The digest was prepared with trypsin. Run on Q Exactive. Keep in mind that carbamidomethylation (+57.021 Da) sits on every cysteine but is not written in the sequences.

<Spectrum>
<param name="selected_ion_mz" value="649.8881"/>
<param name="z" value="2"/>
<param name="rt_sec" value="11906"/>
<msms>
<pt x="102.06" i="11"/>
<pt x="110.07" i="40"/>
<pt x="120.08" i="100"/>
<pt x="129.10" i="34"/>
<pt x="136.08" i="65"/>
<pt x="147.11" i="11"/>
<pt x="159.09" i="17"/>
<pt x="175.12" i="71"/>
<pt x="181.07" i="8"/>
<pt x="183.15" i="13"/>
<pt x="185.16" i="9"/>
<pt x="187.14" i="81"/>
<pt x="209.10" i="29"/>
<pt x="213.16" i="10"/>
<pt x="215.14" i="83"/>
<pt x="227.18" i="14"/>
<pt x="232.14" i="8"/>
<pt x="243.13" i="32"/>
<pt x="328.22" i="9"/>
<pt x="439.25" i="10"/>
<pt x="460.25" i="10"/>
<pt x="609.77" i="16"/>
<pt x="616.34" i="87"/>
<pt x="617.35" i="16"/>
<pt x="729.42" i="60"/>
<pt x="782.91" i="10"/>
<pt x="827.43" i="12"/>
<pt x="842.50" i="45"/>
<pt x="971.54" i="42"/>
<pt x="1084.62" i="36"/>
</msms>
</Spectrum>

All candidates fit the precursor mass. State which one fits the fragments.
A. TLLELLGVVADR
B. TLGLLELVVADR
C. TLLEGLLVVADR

Answer: A (TLLELLGVVADR). Matches among the b and y ions: 9 for A, 4 for B and 7 for C.

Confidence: near certain, 99%
Ions assigned:
ion	m/z
y6	616.34
b2	215.14
a2	187.14
y1	175.12
y7	729.42
y8	842.50
y9	971.54
y10	1084.62
int LE	243.13
int LL	227.18
immonium E	102.06
y4	460.25
b4-H2O	439.25
b3	328.22